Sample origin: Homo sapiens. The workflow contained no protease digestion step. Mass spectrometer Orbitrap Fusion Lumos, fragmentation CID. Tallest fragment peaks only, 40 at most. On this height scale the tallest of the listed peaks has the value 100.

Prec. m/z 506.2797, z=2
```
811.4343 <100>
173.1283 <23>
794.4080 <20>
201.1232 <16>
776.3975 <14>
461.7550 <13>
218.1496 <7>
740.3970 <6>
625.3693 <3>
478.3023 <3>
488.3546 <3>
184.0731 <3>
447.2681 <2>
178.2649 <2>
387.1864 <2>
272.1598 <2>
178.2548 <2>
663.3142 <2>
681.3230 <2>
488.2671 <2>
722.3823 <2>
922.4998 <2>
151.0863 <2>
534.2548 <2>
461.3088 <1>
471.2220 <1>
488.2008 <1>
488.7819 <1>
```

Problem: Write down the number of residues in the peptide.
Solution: Length: 9 residues.

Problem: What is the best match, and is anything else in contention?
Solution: {"TVADFFIKA": "99%"}

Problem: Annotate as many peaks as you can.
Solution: 218.1496 [y_2] | 478.3023 [y_4] | 625.3693 [y_5] | 740.3970 [y_6] | 811.4343 [y_7] | 201.1232 [b_2] | 272.1598 [b_3] | 387.1864 [b_4] | 534.2548 [b_5] | 681.3230 [b_6] | 794.4080 [b_7] | 922.4998 [b_8] | 461.7550 [b_8^2+] | 722.3823 [y_6-18] | 663.3142 [b_6-18] | 776.3975 [b_7-18] | 173.1283 [a_2]

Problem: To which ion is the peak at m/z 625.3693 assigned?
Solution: m/z 625.3693 is identified as y_5, representing the last 5 residues (FFIKA), charge 1+.

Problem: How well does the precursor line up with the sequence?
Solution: +1.2 ppm, based on a calculated m/z of 506.2791.